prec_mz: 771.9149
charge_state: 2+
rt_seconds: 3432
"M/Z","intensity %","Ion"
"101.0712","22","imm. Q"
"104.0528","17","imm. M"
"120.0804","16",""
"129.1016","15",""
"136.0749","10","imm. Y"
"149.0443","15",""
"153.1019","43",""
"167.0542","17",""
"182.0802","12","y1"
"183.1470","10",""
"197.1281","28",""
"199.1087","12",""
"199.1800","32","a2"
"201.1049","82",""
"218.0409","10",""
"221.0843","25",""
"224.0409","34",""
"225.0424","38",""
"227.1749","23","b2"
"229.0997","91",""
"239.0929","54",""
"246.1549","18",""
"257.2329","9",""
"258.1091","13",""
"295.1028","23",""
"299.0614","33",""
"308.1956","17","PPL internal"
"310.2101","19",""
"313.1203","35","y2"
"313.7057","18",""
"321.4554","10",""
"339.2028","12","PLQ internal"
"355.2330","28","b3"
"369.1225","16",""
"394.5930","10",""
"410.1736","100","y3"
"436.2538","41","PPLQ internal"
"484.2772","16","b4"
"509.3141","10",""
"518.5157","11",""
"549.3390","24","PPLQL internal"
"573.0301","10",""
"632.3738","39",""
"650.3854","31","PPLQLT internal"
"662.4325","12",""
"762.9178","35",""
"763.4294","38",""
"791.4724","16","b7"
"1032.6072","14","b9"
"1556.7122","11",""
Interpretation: LLQEPPLQLTPMY, probability 99%
Chemical formula: C72H115N15O20S
Calculated monoisotopic mass: 1541.8164 Da
Error: -0.7 ppm
Explained intensity: 35%
Backbone bonds with an ion: 8 of 12
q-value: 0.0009
Precursor neutral mass: 1541.815 Da
Order not fixed by the main ion series: P5-L7, Q8-L9

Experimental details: Proteins were cut into peptides with trypsin. Instrument used: Q Exactive HF.